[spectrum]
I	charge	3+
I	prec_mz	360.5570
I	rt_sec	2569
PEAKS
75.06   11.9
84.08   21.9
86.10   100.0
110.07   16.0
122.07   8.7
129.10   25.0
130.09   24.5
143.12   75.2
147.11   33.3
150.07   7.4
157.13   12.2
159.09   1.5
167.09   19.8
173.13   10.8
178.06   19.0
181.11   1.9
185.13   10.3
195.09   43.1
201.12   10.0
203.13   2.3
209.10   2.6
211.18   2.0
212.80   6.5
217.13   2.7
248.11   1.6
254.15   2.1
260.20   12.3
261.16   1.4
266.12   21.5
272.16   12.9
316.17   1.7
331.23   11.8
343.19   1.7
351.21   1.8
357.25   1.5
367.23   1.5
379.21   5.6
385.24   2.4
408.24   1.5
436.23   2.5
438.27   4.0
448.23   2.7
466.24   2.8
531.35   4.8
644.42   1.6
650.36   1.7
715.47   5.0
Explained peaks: immonium L/I (86.10), a_2 (143.12), internal GH (195.09), y_1 (147.11), y_1-H2O (129.10), y_1-NH3 (130.09), immonium K-NH3 (84.08), internal GHA (266.12), internal GH-CO (167.09), immonium H (110.07), internal AIS (272.16), y_2 (260.20), internal AI-CO (157.13), y_3 (331.23), internal IS-CO (173.13), internal AI (185.13), internal IS (201.12), internal IGHA (379.21), y_7 (715.47), y_5 (531.35), internal HA (209.10), b_5 (436.23), internal AISI (385.24), internal AIS-H2O (254.15), internal HA-CO (181.11), a_5 (408.24)
Interpretation: GIGHAISIALK
Probability: 99%
Modified residues: none | Chemical formula: C49H86N14O13 | Precursor mass error: -0.7 ppm | Neutral mass: 1078.649 Da | Stretches of unproven order: G1-H4, S7-I8

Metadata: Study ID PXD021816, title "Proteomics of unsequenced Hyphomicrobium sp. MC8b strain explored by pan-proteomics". Sample species: Hyphomicrobium sp. MC8b. Experimental condition: strain: MC8b; material: cells; medium: mineral minimal medium; time: exponential phase; genome: PRJEB40967. The protein sample was treated with trypsin for digestion. Note that the instrument was Q Exactive HF.